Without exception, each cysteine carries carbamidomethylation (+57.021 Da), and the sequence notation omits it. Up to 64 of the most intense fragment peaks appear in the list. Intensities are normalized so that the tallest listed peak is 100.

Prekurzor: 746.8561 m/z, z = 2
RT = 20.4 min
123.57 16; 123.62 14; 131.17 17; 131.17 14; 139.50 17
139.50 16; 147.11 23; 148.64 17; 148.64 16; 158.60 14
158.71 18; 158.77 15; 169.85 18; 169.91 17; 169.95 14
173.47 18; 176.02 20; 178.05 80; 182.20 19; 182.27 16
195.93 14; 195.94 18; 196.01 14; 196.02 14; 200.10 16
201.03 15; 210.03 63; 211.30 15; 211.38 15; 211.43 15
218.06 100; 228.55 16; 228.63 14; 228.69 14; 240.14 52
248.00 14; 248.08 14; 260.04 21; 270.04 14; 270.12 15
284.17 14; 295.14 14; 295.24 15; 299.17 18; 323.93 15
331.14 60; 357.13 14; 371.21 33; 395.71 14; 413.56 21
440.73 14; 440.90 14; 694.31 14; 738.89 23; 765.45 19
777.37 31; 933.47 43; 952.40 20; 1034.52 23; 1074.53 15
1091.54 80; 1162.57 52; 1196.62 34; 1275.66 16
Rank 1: GCLAGTGVCFVSHK 99%
Molecular formula: C63H101N19O19S2
Monoisotopic mass: 1491.6963 Da
Precursor error: +0.9 ppm
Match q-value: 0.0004
Precursor neutral mass: 1491.698 Da
Residues whose order the peaks leave open: G1-C2, G7-V8, C9-V11
Peak labels: y1 at 147.11, y2 at 284.17, y3 at 371.21, y6 at 777.37, y8 at 933.47, y9 at 1034.52, y10 at 1091.54, y11 at 1162.57, y12 at 1275.66, b2 at 218.06, b3 at 331.14

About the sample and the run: Sample from Candidatus Kuenenia stuttgartensis. Sample conditions: run type: fraction series; strain: CSTR1; material: cell extract; extract: size exclusion fraction F18 (0.5 mL); fraction: F18. The digest was prepared with trypsin. Which instrument and fragmentation? Orbitrap Fusion and HCD.